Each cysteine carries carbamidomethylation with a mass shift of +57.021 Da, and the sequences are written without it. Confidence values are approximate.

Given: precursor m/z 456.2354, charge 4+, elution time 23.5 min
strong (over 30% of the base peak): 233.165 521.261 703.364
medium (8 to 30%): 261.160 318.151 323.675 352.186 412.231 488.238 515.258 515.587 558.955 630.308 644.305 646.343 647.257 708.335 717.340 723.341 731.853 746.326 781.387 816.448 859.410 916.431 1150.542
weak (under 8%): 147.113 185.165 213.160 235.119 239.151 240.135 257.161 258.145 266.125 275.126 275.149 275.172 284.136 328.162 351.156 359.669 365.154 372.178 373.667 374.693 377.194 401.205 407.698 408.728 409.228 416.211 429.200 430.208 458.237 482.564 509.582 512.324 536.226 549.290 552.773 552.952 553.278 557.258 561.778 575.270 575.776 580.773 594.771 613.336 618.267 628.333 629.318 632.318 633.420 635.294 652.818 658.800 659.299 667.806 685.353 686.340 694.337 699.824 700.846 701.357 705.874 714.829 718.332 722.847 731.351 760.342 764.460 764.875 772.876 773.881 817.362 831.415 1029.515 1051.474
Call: FIVSRDCQLGPHHQK
Est. probability: 0.99
Modifications: only the fixed ones
Elemental formula: C79H124N26O22S
Calculated monoisotopic mass: 1820.9104 Da
Precursor error: +1.1 ppm
Matched intensity: 56%
Bond coverage: 11 of 14
Taxon: Homo sapiens
Neutral mass: 1820.912 Da
Stretches of unproven order: S4-D6, C7-Q8
Labelled peaks:
147.113,y1
185.165,internal-IV-CO
213.160,internal-IV
233.165,a2
235.119,internal-PH
257.161,y2-H2O
258.145,y2-NH3
261.160,b2
266.125,internal-HQ
275.126,internal-HH
275.149,y4(2+)
275.172,y2
323.675,y5(2+)
352.186,y6(2+)
372.178,internal-PHH
408.728,y7(2+)
412.231,y3
429.200,internal-GPHH
458.237,internal-VSRD
488.238,y12(3+)
521.261,y13(3+)
549.290,y4
552.773,y9(2+)
558.955,y14(3+)
629.318,y5-NH3
646.343,y5
686.340,y6-NH3
701.357,b6-NH3
703.364,y6
722.847,y12-H2O(2+)
723.341,y12-NH3(2+)
731.853,y12(2+)
772.876,y13-NH3(2+)
781.387,y13(2+)
816.448,y7

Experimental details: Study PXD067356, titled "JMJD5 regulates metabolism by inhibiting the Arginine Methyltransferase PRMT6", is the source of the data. The study's record names Homo sapiens and Mus musculus. Recorded for this sample: genotype: JMJD5 catalytically dead mutant. The sample was digested using trypsin. Spectra were acquired by HCD fragmentation; the instrument was Orbitrap Fusion Lumos.